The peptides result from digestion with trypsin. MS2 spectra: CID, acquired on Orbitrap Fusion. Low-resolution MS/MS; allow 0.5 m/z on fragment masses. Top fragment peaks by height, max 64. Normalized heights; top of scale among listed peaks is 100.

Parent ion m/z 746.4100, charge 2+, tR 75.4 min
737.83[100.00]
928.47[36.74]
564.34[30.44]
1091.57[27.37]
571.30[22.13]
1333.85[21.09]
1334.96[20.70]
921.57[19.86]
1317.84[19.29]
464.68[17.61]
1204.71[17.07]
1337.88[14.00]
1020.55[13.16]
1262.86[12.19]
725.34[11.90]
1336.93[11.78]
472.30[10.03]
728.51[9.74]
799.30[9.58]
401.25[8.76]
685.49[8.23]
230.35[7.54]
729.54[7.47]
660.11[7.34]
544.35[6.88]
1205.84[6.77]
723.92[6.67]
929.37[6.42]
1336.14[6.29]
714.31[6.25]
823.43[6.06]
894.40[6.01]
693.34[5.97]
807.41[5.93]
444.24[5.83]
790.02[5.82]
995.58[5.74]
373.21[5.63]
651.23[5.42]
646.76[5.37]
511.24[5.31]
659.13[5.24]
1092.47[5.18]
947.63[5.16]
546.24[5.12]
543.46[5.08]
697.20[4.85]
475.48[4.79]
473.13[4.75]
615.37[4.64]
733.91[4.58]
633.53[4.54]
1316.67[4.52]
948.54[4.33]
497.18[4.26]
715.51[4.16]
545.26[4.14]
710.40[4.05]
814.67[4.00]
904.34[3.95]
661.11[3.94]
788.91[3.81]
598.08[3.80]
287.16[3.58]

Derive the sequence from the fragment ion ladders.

For precursor m/z 746.4100 and charge 2+: neutral mass 1490.805 Da.

y series, read from the C-terminus, starting from water plus a proton (19.018):
y(n) 564.34: +545.32 = a gap, not read here
y(n) 693.34: +129.00 = E
y(n) 807.41: +114.07 = N
y(n) 921.57: +114.16 = N
y(n) 1020.55: +98.98 = V
Delta (MH+ - last y): 471.26 = possibly E + L/I, or N + Q, after taking off the terminal +229.16

b series (read from the N-terminus; start 1.007, a proton):
b1 287.16: +286.15 = G with the terminal +229.16
b3 472.30: +185.14 = possibly A + N, or G + Q
b4 571.30: +99.00 = V
b5 685.49: +114.19 = N
b6 799.30: +113.81 = N
b7 928.47: +129.17 = E
b9 1204.71: +276.24 = possibly E + F, or E + M(+15.99), or L/I + Y
b10 1317.84: +113.13 = L/I
Step from the final b ion to the whole peptide (MH+ - H2O): 155.96 = R

Partial sequence: [+229.1629]-G(185.14 Da)VNNE(276.24 Da)LR. L stands for leucine or isoleucine, which have the same mass.

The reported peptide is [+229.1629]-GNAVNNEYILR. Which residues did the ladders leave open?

Gap 185.14 -> NA (185.080)
Gap 276.24 -> YI (276.147)
Calculated mass 1490.804 Da; observed 1490.805 Da.

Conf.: almost certain
Fragment matches: 287.16 -> b1, 373.21 -> a2, 401.25 -> b2 or y3, 444.24 -> a3, 472.30 -> b3, 543.46 -> a4, 564.34 -> y4, 571.30 -> b4, 685.49 -> b5, 693.34 -> y5, 737.83 -> p-H2O²⁺, 799.30 -> b6, 807.41 -> y6, 921.57 -> y7, 928.47 -> b7, 929.37 -> b7+i, 1020.55 -> y8, 1091.57 -> y9 or b8, 1204.71 -> b9, 1205.84 -> b9+i, 1317.84 -> b10